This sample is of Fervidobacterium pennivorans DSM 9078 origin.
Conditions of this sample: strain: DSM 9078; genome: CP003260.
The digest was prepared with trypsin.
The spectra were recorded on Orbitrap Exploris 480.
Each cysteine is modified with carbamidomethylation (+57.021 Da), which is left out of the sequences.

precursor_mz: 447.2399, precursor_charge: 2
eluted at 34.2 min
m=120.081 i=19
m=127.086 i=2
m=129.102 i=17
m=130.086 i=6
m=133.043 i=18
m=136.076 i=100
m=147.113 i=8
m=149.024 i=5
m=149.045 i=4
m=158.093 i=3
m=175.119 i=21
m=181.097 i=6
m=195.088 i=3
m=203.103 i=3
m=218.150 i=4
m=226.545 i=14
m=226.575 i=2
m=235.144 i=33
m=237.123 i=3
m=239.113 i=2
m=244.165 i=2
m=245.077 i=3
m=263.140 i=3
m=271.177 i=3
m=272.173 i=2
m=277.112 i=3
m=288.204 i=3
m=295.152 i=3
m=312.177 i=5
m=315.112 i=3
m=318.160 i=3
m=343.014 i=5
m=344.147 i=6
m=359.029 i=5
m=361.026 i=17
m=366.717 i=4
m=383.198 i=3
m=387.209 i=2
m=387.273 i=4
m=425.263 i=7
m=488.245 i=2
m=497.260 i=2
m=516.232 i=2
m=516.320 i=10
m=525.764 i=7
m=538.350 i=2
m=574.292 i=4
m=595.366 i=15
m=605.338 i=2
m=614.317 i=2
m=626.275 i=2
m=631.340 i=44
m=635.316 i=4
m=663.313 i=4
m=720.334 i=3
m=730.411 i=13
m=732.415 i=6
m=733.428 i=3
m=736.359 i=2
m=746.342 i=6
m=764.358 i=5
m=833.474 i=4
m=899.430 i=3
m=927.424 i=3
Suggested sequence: YVDEVIR - 0.99
Chemical formula: C40H64N10O13 | Precursor error: -0.2 ppm | Cleavages seen: 6 of 6 | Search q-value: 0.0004 | Protein: Large ribosomal subunit protein uL6 (rplF, H9UD82) | Organism: Fervidobacterium pennivorans
Assignments: y1 at 175.119, y2 at 288.204, y3 at 387.273, y4 at 516.320, y5 at 631.340, y6 at 730.411, b2 at 263.140, y1-NH3 at 158.093, y2-NH3 at 271.177, y5-NH3 at 614.317, a2 at 235.144, DE internal at 245.077, VDE internal at 344.147, Y immonium at 136.076